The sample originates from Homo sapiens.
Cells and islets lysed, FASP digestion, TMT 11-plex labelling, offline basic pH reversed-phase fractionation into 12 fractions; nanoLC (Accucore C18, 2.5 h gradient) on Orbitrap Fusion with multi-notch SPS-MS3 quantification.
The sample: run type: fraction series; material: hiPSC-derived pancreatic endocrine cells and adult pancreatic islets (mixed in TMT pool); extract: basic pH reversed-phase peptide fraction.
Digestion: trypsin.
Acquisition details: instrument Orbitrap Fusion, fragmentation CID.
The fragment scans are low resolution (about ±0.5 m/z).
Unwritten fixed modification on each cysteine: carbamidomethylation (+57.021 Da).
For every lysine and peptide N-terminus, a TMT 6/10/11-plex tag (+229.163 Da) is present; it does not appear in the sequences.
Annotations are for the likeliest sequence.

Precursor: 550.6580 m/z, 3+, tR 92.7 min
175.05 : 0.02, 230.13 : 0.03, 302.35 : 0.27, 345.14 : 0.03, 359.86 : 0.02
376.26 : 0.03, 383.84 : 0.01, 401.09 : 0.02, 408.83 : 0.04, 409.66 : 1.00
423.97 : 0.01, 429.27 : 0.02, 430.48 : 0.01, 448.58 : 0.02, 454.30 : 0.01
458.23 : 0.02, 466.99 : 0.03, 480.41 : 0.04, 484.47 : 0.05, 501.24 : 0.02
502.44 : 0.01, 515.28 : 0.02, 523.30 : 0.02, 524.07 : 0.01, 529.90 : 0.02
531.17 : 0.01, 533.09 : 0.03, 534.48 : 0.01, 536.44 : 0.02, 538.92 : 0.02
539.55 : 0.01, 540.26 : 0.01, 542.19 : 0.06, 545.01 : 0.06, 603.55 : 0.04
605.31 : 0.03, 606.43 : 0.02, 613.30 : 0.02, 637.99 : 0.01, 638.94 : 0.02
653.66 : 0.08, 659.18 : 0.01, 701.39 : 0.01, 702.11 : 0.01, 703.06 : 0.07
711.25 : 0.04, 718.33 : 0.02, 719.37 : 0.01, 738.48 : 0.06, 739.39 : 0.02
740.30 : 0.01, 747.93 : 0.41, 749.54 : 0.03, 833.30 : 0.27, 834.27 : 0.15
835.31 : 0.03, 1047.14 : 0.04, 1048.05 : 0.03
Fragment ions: 603.55: y3 +KAR, 302.35: y3^2, 409.66: y5^2 +VD, 653.66: y9^2, 345.14: b1 +D, 605.31: b3 +LF, 833.30: b5 +LD, 703.06: b8^2 +VDK, 738.48: b9^2 +A, 834.27: b5 iso1
Shortlist:
- DLFLDVDKAR, 0.99
PTMs: only the fixed ones
Theoretical neutral mass: 1648.9554 Da
Error: -2.0 ppm
Explained intensity: 58%
Backbone bonds with an ion: 6 of 9
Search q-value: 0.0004
Neutral mass: 1648.952 Da
Order taken from the database: L2-F3, L4-D5, V6-D7